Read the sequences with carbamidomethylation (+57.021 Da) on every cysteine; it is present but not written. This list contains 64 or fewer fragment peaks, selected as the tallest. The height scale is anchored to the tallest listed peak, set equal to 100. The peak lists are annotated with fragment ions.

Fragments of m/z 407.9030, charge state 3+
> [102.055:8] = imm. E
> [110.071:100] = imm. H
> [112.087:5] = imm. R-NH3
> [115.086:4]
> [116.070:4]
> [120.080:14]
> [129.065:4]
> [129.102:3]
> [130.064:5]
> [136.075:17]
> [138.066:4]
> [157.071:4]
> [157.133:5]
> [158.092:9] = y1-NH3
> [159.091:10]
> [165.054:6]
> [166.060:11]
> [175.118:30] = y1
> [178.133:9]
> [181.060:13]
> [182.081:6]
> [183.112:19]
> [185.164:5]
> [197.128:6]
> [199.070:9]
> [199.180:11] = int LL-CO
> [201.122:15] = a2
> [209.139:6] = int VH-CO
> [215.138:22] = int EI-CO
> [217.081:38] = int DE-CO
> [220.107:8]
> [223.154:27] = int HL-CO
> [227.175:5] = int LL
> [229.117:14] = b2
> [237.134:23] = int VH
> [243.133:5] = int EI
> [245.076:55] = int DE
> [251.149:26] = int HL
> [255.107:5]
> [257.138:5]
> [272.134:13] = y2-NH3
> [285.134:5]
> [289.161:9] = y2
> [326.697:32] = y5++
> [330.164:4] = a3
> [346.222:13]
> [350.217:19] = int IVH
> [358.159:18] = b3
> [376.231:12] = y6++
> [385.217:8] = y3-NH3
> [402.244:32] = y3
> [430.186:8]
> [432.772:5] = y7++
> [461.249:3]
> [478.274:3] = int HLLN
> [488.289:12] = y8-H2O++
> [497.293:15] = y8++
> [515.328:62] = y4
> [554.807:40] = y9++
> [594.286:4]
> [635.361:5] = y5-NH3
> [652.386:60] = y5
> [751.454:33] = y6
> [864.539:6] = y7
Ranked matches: {"LDEIVHLLNR": "confident, 99%"}
Mods: none; Molecular formula: C54H92N16O16; Share of listed intensity explained: 79%; Bond coverage: 9 of 9; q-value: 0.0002; Precursor neutral mass: 1220.687 Da; Stretches of unproven order: none

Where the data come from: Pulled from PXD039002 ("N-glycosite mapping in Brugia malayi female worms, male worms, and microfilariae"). Sample from Brugia malayi. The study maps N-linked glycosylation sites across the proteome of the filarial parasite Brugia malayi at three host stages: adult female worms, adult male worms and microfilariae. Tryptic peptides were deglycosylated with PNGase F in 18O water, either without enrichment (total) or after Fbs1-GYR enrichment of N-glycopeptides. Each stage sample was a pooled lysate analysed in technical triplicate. Conditions of this sample: material: microfilariae; time: microfilariae; treatment: PNGase F deglycosylation in 18O water; extract: total tryptic peptides (no enrichment). The proteins underwent trypsin digestion. MS2 spectra: HCD, acquired on Q Exactive.